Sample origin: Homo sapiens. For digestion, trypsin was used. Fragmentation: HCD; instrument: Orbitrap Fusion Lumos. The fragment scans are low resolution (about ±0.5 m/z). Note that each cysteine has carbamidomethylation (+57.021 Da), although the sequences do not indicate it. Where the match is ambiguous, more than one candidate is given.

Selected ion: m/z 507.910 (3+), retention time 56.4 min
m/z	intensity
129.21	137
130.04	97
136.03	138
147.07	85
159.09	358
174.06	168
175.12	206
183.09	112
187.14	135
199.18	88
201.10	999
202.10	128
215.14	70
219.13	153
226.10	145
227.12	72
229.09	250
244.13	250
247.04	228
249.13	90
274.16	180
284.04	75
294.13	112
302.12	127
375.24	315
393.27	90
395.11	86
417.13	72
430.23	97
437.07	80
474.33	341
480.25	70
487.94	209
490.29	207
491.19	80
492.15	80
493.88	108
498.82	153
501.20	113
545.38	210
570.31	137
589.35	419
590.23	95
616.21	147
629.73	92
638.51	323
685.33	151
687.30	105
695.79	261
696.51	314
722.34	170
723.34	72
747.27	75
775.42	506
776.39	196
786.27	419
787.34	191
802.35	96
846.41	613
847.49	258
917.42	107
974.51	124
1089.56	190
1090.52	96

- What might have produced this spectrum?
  {"MDWDKAWDVTVR": "very high"}

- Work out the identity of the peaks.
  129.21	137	unknown
130.04	97	unknown
136.03	138	unknown
147.07	85	unknown
159.09	358	immonium W
174.06	168	unknown
175.12	206	y1
183.09	112	unknown
187.14	135	unknown
199.18	88	unknown
201.10	999	unknown
202.10	128	unknown
215.14	70	unknown
219.13	153	a2
226.10	145	unknown
227.12	72	unknown
229.09	250	b2-18
244.13	250	unknown
247.04	228	b2
249.13	90	unknown
274.16	180	y2
284.04	75	unknown
294.13	112	unknown
302.12	127	unknown
375.24	315	y3
393.27	90	unknown
395.11	86	unknown
417.13	72	unknown
430.23	97	unknown
437.07	80	unknown
474.33	341	y4
480.25	70	unknown
487.94	209	y8^2
490.29	207	unknown
491.19	80	unknown
492.15	80	unknown
493.88	108	unknown
498.82	153	unknown
501.20	113	unknown
545.38	210	y9^2
570.31	137	unknown
589.35	419	y5
590.23	95	y5 M+1
616.21	147	unknown
629.73	92	unknown
638.51	323	y10^2
685.33	151	unknown
687.30	105	unknown
695.79	261	y11^2
696.51	314	unknown
722.34	170	unknown
723.34	72	unknown
747.27	75	b6
775.42	506	y6
776.39	196	y6 M+1
786.27	419	unknown
787.34	191	unknown
802.35	96	unknown
846.41	613	y7
847.49	258	y7 M+1
917.42	107	unknown
974.51	124	y8
1089.56	190	y9
1090.52	96	y9 M+1

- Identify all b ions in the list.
  b2 and b6.